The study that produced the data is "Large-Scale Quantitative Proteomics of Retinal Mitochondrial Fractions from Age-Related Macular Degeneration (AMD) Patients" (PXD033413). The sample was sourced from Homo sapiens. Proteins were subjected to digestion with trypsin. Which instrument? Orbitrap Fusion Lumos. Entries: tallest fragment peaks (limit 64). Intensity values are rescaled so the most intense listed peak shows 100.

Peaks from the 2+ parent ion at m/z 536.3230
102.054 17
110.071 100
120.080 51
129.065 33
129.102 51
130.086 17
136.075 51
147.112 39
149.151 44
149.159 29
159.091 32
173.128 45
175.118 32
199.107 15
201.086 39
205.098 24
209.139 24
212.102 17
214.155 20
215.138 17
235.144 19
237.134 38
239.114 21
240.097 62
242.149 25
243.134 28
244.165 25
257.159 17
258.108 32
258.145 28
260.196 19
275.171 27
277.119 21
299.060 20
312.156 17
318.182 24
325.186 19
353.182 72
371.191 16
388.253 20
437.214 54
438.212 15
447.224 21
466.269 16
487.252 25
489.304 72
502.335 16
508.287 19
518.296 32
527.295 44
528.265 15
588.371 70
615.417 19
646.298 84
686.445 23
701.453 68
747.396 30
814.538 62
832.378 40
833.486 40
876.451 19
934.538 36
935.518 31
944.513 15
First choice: EQLLVTIQK (confidence 99%)
Modified residues: none
Theoretical neutral mass: 1070.6336 Da
Explained intensity: 32%
Protein match: Transient receptor potential cation channel subfamily M member 1 (TRPM1, Q7Z4N2)
Protein positions: 308-316
Organism: Homo sapiens
Precursor neutral mass: 1070.631 Da
Matched peaks: a(1) (102.054) | y(1)-H2O (129.102) | y(1)-NH3 (130.086) | y(1) (147.112) | b(2)-H2O (240.097) | y(2)-H2O (257.159) | b(2) (258.108) | y(2)-NH3 (258.145) | y(2) (275.171) | b(3)-H2O (353.182) | b(3) (371.191) | y(3) (388.253) | b(4)-H2O (466.269) | y(4) (489.304) | y(5) (588.371) | y(6) (701.453) | y(7) (814.538)